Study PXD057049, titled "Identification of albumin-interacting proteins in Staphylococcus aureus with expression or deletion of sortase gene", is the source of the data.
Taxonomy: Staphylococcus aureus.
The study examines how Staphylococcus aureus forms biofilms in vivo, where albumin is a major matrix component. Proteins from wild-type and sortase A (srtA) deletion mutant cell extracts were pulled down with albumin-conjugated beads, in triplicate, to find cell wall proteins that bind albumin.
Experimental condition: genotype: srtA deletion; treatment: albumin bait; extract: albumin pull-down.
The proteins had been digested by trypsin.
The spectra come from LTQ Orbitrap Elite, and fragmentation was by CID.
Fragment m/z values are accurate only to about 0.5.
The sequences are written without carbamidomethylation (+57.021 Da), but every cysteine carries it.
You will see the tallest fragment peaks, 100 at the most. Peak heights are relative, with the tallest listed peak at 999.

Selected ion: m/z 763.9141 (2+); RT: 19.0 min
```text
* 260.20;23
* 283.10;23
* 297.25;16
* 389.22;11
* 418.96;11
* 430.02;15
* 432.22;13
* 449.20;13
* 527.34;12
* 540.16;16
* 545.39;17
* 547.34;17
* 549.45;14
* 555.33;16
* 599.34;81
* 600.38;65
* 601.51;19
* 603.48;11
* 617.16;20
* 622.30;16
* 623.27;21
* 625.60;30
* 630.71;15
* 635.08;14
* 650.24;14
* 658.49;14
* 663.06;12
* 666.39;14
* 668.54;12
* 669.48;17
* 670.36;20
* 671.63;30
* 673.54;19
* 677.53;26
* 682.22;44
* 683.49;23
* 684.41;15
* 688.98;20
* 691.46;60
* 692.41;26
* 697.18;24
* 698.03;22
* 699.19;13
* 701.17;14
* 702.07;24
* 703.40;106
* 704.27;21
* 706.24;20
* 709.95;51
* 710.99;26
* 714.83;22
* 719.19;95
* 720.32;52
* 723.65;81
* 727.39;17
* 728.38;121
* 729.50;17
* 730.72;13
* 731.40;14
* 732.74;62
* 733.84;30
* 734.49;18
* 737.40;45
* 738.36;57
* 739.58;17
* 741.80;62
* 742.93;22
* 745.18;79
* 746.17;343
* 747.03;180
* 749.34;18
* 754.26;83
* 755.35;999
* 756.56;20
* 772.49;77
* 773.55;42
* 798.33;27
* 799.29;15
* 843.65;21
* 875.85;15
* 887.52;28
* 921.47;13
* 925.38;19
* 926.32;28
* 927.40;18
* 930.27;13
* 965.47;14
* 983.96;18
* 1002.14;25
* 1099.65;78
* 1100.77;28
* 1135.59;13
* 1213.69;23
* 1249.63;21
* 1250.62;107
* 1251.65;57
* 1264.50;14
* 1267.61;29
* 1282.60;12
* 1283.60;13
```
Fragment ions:
| m/z | ion |
|---|---|
| 260.20 | y2 +LK |
| 772.49 | y7 |
| 887.52 | y8 +D |
| 1099.65 | y10 +PD |
| 1213.69 | y11 +N |
| 671.63 | y12 2+ +K |
| 1267.61 | b12 |
| 623.27 | b6-NH3 |
| 737.40 | b7-H2O |
| 738.36 | b7-NH3 |
| 1249.63 | b12-H2O |
| 1250.62 | b12-NH3 |
| 773.55 | y7 isotope |
| 1100.77 | y10 isotope |
| 1251.65 | b12-NH3 isotope |
Interpretation: QGKNPDDVKIGDLK
Estimated confidence: 99%
PTMs: none
Molecular formula: C65H111N19O23
Theoretical neutral mass: 1525.8100 Da
Precursor error: +2.4 ppm
Explained intensity: 15%
Bonds covered: 6 of 13
Observed mass: 1525.814 Da